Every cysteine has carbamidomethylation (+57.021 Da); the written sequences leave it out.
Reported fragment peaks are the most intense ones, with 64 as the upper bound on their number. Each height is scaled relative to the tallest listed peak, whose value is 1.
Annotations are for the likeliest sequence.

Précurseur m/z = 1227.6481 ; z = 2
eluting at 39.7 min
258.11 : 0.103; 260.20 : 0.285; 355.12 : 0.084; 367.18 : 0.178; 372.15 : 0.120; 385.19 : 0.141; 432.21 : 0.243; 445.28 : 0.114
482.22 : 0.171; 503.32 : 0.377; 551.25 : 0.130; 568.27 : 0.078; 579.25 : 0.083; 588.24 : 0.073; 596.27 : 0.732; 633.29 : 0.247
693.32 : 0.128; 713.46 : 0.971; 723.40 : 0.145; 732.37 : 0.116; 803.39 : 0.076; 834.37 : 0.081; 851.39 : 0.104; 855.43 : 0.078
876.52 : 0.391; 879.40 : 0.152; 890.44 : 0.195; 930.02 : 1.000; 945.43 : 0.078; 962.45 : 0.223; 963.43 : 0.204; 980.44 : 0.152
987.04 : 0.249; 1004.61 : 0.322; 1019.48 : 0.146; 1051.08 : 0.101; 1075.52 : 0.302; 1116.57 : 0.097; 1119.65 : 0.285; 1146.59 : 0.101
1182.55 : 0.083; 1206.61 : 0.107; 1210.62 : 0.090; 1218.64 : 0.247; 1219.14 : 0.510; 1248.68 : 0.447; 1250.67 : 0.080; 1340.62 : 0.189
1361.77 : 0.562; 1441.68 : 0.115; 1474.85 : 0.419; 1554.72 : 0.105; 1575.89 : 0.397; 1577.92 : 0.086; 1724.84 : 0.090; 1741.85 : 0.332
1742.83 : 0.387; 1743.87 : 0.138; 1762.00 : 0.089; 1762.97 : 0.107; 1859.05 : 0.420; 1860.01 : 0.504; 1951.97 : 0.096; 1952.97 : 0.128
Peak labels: 930.02 -> y16 2+ | 713.46 -> y7 | 596.27 -> b5 | 1361.77 -> y12 | 1219.14 -> p-NH3 2+ | 1248.68 -> y11 | 1859.05 -> y16 | 1474.85 -> y13 | 1575.89 -> y14 | 876.52 -> y8 | 503.32 -> y5 | 1741.85 -> b14 | 1004.61 -> y9 | 1075.52 -> b9-H2O | 260.20 -> y2 | 1119.65 -> y10 | 987.04 -> y17 2+ | 1218.64 -> p-H2O 2+ | 962.45 -> b8-H2O | 963.43 -> b8-NH3 | 367.18 -> int(PWT-H2O) | 482.22 -> b4 | 879.40 -> b7 | 980.44 -> b8 | 385.19 -> int(PWT) | 693.32 -> b6 | 1952.97 -> b16 iso1 | 372.15 -> int(EQN) | 1206.61 -> b10 | 258.11 -> int(EQ) | 1051.08 -> y18 2+ | 1951.97 -> b16 | 579.25 -> b5-NH3 | 568.27 -> a5
Possible sequences:
  [Gln->pyro-Glu]-QIEQNPWTLLEDKYPIGSVIK - near certain, 99%
Chemical formula: C114H176N26O34 | Calculated mass: 2453.2842 Da | Intensity explained: 71% | Backbone bonds with an ion: 14 of 20 | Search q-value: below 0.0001 | Source protein: Small ribosomal subunit protein bS1 (BHS09_18710, A0A4Y6CGN8) | Residues: 364-384

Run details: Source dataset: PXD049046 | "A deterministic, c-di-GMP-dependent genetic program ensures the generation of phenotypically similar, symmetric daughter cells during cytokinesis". Sample source (organism): Myxococcus xanthus. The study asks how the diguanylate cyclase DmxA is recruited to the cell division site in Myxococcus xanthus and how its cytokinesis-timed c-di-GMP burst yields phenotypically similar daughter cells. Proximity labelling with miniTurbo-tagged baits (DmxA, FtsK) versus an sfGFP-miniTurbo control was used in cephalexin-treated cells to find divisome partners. The proteins were cleaved with trypsin. Tandem mass spectra were obtained on Orbitrap Exploris 480 by means of HCD fragmentation.